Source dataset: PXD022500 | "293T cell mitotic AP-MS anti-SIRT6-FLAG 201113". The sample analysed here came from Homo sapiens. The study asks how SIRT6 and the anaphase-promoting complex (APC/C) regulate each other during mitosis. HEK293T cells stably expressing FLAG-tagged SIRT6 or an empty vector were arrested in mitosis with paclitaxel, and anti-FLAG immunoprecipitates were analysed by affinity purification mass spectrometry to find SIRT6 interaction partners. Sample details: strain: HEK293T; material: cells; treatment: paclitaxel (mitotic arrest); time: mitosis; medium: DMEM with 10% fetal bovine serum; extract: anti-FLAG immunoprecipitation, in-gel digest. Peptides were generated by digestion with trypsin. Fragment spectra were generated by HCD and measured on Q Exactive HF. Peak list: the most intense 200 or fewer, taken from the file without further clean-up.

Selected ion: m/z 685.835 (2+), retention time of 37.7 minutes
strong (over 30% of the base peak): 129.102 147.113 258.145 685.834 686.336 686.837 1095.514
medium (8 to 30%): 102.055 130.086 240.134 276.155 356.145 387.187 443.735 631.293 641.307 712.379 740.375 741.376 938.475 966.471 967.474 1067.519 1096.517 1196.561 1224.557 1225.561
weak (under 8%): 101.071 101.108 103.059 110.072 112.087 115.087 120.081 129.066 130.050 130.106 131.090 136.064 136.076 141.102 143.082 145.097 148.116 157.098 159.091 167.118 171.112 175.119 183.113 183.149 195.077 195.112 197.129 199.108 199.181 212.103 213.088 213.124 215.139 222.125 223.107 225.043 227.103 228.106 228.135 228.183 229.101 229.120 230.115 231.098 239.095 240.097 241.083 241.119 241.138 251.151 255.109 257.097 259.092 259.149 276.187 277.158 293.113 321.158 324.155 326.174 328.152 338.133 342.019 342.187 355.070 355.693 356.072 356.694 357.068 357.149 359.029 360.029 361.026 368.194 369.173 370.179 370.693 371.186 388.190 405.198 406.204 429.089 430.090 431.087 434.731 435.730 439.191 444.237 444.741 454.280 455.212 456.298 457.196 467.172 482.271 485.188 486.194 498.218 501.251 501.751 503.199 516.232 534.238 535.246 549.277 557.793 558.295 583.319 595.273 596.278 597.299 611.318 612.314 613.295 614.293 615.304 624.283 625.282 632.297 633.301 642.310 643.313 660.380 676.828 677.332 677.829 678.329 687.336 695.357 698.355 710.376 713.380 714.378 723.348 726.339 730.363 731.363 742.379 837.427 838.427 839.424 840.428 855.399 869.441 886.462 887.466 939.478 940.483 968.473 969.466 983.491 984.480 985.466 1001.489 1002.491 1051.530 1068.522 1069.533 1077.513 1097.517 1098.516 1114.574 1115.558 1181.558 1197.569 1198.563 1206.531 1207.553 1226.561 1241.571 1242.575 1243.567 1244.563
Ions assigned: 147.11 y1, 276.16 y2, 405.20 y3, 534.24 y4, 631.29 y5, 730.36 y6, 886.46 y7, 443.74 y7(2+), 1001.49 y8, 501.25 y8(2+), 1114.57 y9, 557.79 y9(2+), 257.10 b2, 370.18 b3, 641.31 b5, 321.16 b5(2+), 740.38 b6, 370.69 b6(2+), 837.43 b7, 966.47 b8, 1095.51 b9, 1224.56 b10, 129.10 y1-H2O, 130.09 y1-NH3, 258.15 y2-H2O, 387.19 y3-H2O, 516.23 y4-H2O, 869.44 y7-NH3, 434.73 y7-H2O(2+), 549.28 y9-NH3(2+), 624.28 b5-NH3, 723.35 b6-NH3, 1077.51 b9-H2O, 229.10 a2, 342.19 a3, 712.38 a6, 938.48 a8, 1067.52 a9, 1196.56 a10, 676.83 precursor-H2O(2+), 685.83 precursor(2+), 197.13 internal-VP, 199.11 internal-PE-CO, 227.10 internal-PE, 229.12 internal-LD, 231.10 internal-EE-CO, 241.08 internal-EE-H2O, 259.09 internal-EE, 338.13 internal-PEE-H2O, 356.15 internal-PEE, 455.21 internal-VPEE, 482.27 internal-RVPE, 485.19 internal-PEEE, 101.11 imm(K), 102.06 imm(E), 112.09 imm(R-NH3), 103.06 imm(E) iso1, 130.11 y1-H2O iso1, 131.09 y1-NH3 iso1, 148.12 y1 iso1, 228.11 internal-PE iso1, 259.15 y2-H2O iso1, 277.16 y2 iso1, 357.15 internal-PEE iso1, 371.19 b3 iso1, 388.19 y3-H2O iso1, 406.20 y3 iso1, 444.24 y7(2+) iso1, 444.74 y7(2+) iso2, 486.19 internal-PEEE iso1, 501.75 y8(2+) iso1, 535.25 y4 iso1, 558.30 y9(2+) iso1, 625.28 b5-NH3 iso1, 632.30 y5 iso1, 633.30 y5 iso2, 642.31 b5 iso1, 643.31 b5 iso2, 677.33 precursor-H2O(2+) iso1, 677.83 precursor-H2O(2+) iso2, 678.33 precursor-H2O(2+) iso3, 686.34 precursor(2+) iso1, 686.84 precursor(2+) iso2, 687.34 precursor(2+) iso3, 713.38 a6 iso1, 714.38 a6 iso2, 731.36 y6 iso1, 741.38 b6 iso1, 742.38 b6 iso2, 838.43 b7 iso1, 839.42 b7 iso2, 840.43 b7 iso3, 887.47 y7 iso1, 939.48 a8 iso1, 940.48 a8 iso2, 967.47 b8 iso1, 968.47 b8 iso2, 1002.49 y8 iso1, 1068.52 a9 iso1, 1069.53 a9 iso2, 1096.52 b9 iso1, 1097.52 b9 iso2, 1098.52 b9 iso3, 1197.57 a10 iso1, 1198.56 a10 iso2, 1225.56 b10 iso1, 1226.56 b10 iso2
Matches:
#1 C[Pyro-carbamidomethyl]LLDRVPEEEK, 75%
#2 other, 25%